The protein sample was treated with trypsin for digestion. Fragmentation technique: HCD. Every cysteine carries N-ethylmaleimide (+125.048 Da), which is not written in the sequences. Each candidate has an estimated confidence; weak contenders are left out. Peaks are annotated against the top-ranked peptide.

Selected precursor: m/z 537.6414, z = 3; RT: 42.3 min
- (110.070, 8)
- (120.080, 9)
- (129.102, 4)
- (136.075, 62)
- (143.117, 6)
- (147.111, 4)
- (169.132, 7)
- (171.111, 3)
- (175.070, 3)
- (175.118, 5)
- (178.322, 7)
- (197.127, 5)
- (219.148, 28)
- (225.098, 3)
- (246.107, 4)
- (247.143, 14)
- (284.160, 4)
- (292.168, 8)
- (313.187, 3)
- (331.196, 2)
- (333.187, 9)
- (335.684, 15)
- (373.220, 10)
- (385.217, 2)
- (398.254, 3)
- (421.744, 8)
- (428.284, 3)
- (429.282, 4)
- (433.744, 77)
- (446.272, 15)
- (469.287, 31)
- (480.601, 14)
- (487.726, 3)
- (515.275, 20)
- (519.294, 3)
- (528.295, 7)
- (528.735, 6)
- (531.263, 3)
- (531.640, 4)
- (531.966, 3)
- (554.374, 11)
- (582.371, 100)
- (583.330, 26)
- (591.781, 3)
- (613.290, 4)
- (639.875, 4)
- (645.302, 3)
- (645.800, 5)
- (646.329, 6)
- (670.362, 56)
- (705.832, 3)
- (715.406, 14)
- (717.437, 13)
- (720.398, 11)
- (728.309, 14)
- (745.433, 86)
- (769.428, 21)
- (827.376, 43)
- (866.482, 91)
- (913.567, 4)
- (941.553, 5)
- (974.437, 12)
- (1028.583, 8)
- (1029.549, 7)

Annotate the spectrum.
582.371 b6
866.482 y8
745.433 b7
433.744 y8 2+
136.075 immonium Y
670.362 y6
469.287 b5
583.330 y5
769.428 y7
515.275 y9 2+
446.272 y4
335.684 y6 2+
717.437 a7
554.374 a6
373.220 b7 2+
333.187 y3
120.080 b2-NH3 2+
421.744 b8 2+
1028.583 b10
110.070 immonium H
292.168 y5 2+
1029.549 y9
169.132 PV-CO internal
143.117 VA-CO internal
941.553 b9
197.127 PV internal
175.118 y1
531.640 parent-H2O 3+
284.160 PVS internal
531.966 parent-NH3 3+
398.254 b4
171.111 VA internal
313.187 VAAA internal
225.098 SH internal
385.217 y7 2+

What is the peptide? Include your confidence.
{"RVAAAIYPVSHLSAR": 0.99}

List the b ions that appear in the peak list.
b4, b5, b6, b7, b8, b9 and b10.

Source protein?
NADH dehydrogenase [ubiquinone] 1 alpha subcomplex assembly factor 3 (AAT19DRAFT_13925, A0A2T0AA64, Rhodotorula toruloides), residues 199 to 213 (shared; other genes: 3).

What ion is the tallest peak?
Peak m/z 582.371 -> b6: the first 6 residues (RVAAAI), charge 1+.

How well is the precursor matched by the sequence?
-1.8 ppm, based on a calculated m/z of 537.6424.